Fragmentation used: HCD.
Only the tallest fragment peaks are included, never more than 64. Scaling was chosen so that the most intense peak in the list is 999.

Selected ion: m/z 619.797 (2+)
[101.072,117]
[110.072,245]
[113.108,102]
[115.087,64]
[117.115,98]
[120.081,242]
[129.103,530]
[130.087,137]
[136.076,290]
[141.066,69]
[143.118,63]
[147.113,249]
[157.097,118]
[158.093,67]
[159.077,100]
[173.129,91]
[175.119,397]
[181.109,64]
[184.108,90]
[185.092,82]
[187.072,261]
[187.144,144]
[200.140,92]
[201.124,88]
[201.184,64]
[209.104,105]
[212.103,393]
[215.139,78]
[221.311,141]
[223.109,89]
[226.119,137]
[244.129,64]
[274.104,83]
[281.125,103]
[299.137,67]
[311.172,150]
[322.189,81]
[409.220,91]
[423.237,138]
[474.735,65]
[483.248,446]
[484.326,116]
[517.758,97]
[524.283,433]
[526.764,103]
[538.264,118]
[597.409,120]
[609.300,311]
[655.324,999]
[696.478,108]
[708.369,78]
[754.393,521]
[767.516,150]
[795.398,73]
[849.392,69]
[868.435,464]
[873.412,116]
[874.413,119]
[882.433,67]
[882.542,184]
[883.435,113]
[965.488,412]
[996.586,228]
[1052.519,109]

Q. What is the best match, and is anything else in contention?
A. {"ADSPNVMTTFR": "99%"}

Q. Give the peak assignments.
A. y5+ at 655.324 | y6+ at 754.393 | y7+ at 868.435 | y8++ at 483.248 | y4+ at 524.283 | y8+ at 965.488 | y1+ at 175.119 | internal-PN at 212.103 | b2+ at 187.072 | imm. F at 120.081 | internal-PNV at 311.172 | y3+ at 423.237 | internal-SP-CO at 157.097 | y9+ at 1052.519 | internal-SPN-H2O at 281.125 | y9++ at 526.764 | a2+ at 159.077 | y9-H2O++ at 517.758 | internal-PN-CO at 184.108 | b3+ at 274.104 | internal-SP at 185.092 | y2+ at 322.189 | y1-NH3+ at 158.093 | internal-SPN at 299.137 | y8-NH3++ at 474.735

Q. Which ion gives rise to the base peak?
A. The identity of the m/z 655.324 peak is y5+: the last 5 residues (MTTFR), charge 1+.

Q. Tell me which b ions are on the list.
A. b2 and b3.

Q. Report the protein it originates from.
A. tRNA methyltransferase 10 homolog C (TRMT10C, Q7L0Y3), residues 292 to 302.

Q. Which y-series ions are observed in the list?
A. y1, y2, y3, y4, y5, y6, y7, y8 and y9.